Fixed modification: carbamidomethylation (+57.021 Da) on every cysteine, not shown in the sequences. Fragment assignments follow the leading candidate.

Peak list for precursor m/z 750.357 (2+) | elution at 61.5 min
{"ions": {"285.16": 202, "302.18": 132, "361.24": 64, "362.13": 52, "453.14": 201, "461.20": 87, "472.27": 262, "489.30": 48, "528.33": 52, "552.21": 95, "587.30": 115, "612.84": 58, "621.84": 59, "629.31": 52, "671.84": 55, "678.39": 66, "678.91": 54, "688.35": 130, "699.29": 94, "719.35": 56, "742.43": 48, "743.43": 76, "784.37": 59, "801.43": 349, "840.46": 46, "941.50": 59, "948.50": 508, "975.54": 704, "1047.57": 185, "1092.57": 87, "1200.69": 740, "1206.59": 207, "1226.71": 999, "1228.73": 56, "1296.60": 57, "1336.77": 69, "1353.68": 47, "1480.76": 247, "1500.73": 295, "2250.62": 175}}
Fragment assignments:
472.27 → y4
587.30 → y5
688.35 → y6
801.43 → y7
948.50 → y8
1047.57 → y9
453.14 → b3
552.21 → b4
Ranking:
* YECVFLTDPEVK (prob. 99%)
Mods: only the fixed ones | Elemental formula: C68H102N14O22S | Share of listed intensity explained: 27% | Cleavages seen: 6 of 11 | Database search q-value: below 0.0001 | From protein: Basigin (bsg, A0A8C9YZL8) | Location: 208-219 | Measured neutral mass: 1498.699 Da

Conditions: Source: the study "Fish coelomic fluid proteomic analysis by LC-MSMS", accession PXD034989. Protein digestion was performed with trypsin. Instrument = timsTOF Pro.